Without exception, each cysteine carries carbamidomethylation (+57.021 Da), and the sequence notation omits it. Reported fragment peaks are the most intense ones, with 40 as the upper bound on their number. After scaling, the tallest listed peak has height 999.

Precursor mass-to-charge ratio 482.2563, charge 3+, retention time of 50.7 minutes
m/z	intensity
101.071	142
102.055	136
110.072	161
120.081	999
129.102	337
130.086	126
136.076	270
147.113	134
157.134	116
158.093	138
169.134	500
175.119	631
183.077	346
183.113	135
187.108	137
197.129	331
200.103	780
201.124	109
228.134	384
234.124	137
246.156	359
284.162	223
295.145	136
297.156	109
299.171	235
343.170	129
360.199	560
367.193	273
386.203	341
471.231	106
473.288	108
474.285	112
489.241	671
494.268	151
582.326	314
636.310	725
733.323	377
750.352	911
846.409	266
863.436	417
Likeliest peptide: AQVSPVLNFENAR
Confidence: 0.99
Other possibilities: -
Modified residues: none | Chemical formula: C63H101N19O20 | Precursor mass error: +0.0 ppm | Bond coverage: 10 of 12 | Stretches of unproven order: A1-Q2, P5-V6
Explained peaks:
  101.071 imm Q
  102.055 imm E
  120.081 imm F
  158.093 y1-NH3+
  169.134 internal PV-CO
  175.119 y1+
  183.077 b2-NH3+
  187.108 internal VS
  197.129 internal PV
  200.103 b2+
  228.134 internal QV
  246.156 y2+
  284.162 internal VSP
  299.171 b3+
  343.170 y3-NH3+
  360.199 y3+
  386.203 b4+
  471.231 y4-H2O+
  489.241 y4+
  582.326 b6+
  636.310 y5+
  733.323 y6-NH3+
  750.352 y6+
  846.409 y7-NH3+
  863.436 y7+

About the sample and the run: This sample is of Moorella thermoacetica ATCC 39073 origin. The sample: strain: ATCC 39073; material: spores; treatment: sporulation at 55 °C; medium: meat liver agar; extract: total spore protein extract. The protease here was trypsin. Instrument: Exactive Plus, HCD.